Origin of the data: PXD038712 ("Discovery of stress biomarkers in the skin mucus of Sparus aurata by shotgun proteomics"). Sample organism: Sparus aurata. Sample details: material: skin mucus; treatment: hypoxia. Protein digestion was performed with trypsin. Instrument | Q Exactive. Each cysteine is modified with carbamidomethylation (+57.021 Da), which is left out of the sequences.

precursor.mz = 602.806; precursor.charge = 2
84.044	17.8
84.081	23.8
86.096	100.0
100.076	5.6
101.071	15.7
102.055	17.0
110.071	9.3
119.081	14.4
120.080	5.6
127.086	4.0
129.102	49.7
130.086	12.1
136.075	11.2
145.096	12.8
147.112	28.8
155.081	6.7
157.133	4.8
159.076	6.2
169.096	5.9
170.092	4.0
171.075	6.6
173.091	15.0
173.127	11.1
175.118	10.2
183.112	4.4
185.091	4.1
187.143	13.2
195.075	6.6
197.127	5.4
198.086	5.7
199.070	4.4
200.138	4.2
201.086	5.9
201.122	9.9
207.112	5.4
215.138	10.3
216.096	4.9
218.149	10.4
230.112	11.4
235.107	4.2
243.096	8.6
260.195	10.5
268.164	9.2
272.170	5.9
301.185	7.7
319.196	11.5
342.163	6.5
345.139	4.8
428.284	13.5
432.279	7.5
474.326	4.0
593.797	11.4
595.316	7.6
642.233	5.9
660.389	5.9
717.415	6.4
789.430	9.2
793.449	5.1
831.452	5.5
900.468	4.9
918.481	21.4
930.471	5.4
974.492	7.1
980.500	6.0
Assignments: 147.11 = y1+ +K | 218.15 = y2+ +A | 319.20 = y3+ +T | 432.28 = y4+ +L | 660.39 = y6+ +DI | 789.43 = y7+ +E | 216.10 = b2+ +QS | 129.10 = y1-H2O+ | 130.09 = y1-NH3+ | 200.14 = y2-H2O+ | 201.12 = y2-NH3+ | 301.19 = y3-H2O+ | 900.47 = y8-H2O+ | 198.09 = b2-H2O+ | 199.07 = b2-NH3+ | 642.23 = b6-H2O+ | 101.07 = a1+ | 593.80 = parent-H2O++ | 84.04 = immonium E-H2O | 84.08 = immonium K-NH3 | 86.10 = immonium L/I | 102.06 = immonium E
Suggested sequence: QSAEEDILTAK, probability 99%
Mods: none; Molecular formula: C50H85N13O21; Monoisotopic mass: 1203.5983 Da; Share of listed intensity explained: 53%; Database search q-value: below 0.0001; Protein match: Epidermal growth factor receptor kinase substrate 8-like protein 1 (LOC115571062, A0A671W3Y2); Position in protein: 269-279; Species: Sparus aurata; Order not fixed by the main ion series: Q1-S2, A3-E4, D6-I7